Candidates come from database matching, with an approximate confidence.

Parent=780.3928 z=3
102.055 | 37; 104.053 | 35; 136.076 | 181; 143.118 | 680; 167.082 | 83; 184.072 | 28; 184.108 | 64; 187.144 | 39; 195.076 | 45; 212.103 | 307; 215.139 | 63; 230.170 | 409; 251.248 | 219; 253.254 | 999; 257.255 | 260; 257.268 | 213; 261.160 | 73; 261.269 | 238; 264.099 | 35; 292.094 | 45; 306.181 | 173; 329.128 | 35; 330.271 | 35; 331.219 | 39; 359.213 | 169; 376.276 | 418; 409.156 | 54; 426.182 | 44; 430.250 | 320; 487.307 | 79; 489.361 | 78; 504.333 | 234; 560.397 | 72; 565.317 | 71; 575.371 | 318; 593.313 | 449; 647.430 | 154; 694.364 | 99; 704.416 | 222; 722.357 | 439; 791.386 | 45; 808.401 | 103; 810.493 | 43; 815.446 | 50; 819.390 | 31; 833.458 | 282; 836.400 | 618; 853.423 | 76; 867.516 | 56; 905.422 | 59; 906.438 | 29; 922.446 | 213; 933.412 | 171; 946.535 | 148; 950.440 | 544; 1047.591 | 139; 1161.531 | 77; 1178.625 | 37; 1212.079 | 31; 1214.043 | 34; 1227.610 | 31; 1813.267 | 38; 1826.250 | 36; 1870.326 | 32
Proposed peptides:
1) [TMT6plex]-EAYENNPNMTLEEAQK[TMT6plex], confident, 99%
PTMs: a TMT 6/10/11-plex tag on the N-terminus and a TMT 6/10/11-plex tag on K16; Chemical formula: C94[13C]8H161N23[15N]2O35S; Calculated monoisotopic mass: 2338.1517 Da; Backbone bonds with an ion: 14 of 15; Precursor neutral mass: 2338.157 Da
Peak annotations:
102.055 | 37 "immonium E"; 104.053 | 35 "immonium M"; 136.076 | 181 "immonium Y"; 143.118 | 680 "?"; 167.082 | 83 "?"; 184.072 | 28 "?"; 184.108 | 64 "int(NP-CO)"; 187.144 | 39 "int(TL-CO)"; 195.076 | 45 "?"; 212.103 | 307 "int(NP)"; 215.139 | 63 "int(TL)"; 230.170 | 409 "intact tag"; 251.248 | 219 "?"; 253.254 | 999 "?"; 257.255 | 260 "?"; 257.268 | 213 "?"; 261.160 | 73 "?"; 261.269 | 238 "?"; 264.099 | 35 "?"; 292.094 | 45 "?"; 306.181 | 173 "?"; 329.128 | 35 "?"; 330.271 | 35 "?"; 331.219 | 39 "a1"; 359.213 | 169 "b1"; 376.276 | 418 "y1"; 409.156 | 54 "?"; 426.182 | 44 "?"; 430.250 | 320 "b2"; 487.307 | 79 "y2-NH3"; 489.361 | 78 "?"; 504.333 | 234 "y2"; 560.397 | 72 "?"; 565.317 | 71 "a3"; 575.371 | 318 "y3"; 593.313 | 449 "b3"; 647.430 | 154 "?"; 694.364 | 99 "a4"; 704.416 | 222 "y4"; 722.357 | 439 "b4"; 791.386 | 45 "?"; 808.401 | 103 "a5"; 810.493 | 43 "?"; 815.446 | 50 "y5-H2O"; 819.390 | 31 "?"; 833.458 | 282 "y5"; 836.400 | 618 "b5"; 853.423 | 76 "?"; 867.516 | 56 "?"; 905.422 | 59 "?"; 906.438 | 29 "?"; 922.446 | 213 "a6"; 933.412 | 171 "b6-NH3"; 946.535 | 148 "y6"; 950.440 | 544 "b6"; 1047.591 | 139 "y7"; 1161.531 | 77 "b8"; 1178.625 | 37 "y8"; 1212.079 | 31 "?"; 1214.043 | 34 "?"; 1227.610 | 31 "?"; 1813.267 | 38 "?"; 1826.250 | 36 "?"; 1870.326 | 32 "?"

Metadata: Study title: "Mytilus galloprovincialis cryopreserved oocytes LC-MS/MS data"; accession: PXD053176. The origin of the sample is Mytilus galloprovincialis. Sample details: material: oocytes; multiplexed conditions: seawater control, DMSO 1.5 M, ethylene glycol 1.5 M, each cryoprotectant with flash freezing or monitored slow freezing; fraction: 2. Proteins were digested with trypsin. The mass spectrometer was LTQ Orbitrap Elite.